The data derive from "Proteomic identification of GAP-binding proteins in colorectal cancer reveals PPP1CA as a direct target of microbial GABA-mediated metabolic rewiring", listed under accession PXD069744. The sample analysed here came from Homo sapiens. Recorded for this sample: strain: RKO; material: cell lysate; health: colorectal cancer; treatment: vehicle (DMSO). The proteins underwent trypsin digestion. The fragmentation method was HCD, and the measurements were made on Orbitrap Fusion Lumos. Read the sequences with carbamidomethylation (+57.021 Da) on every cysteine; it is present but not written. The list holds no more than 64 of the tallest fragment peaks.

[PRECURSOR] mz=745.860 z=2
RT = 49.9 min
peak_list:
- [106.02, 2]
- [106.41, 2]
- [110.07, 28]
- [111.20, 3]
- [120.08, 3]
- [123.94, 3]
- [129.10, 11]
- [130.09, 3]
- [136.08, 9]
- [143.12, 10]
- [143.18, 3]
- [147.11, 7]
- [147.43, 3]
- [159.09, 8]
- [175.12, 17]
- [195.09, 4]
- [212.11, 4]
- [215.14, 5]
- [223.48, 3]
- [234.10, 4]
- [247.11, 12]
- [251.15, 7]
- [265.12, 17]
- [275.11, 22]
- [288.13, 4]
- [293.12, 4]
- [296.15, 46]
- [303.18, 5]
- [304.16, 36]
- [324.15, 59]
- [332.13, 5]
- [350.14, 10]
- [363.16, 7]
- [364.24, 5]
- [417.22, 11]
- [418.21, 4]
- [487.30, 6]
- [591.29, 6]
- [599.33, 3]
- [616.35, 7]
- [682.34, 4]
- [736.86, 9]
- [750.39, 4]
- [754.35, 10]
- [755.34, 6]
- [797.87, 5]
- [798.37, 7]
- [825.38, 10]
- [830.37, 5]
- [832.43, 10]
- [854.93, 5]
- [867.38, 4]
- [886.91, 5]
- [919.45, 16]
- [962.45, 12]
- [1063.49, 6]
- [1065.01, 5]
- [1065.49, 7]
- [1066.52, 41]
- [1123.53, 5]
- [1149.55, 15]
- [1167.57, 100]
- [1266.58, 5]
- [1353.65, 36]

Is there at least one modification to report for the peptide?
None to report.

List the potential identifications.
1) HWTFSSEEQLAR - secure

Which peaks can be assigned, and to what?
175.12 -> y(1), 487.30 -> y(4), 616.35 -> y(5), 832.43 -> y(7), 919.45 -> y(8), 1066.52 -> y(9), 1167.57 -> y(10), 1353.65 -> y(11), 324.15 -> b(2), 599.33 -> y(5)-NH3, 1149.55 -> y(10)-H2O, 296.15 -> a(2), 736.86 -> precursor-H2O++, 288.13 -> int(WT), 110.07 -> Imm-H, 120.08 -> Imm-F, 159.09 -> Imm-W

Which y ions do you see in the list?
y1, y4, y5, y7, y8, y9, y10 and y11.

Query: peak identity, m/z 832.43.
m/z 832.43 is labelled y(7), which refers to the last 7 residues (SEEQLAR), charge 1+.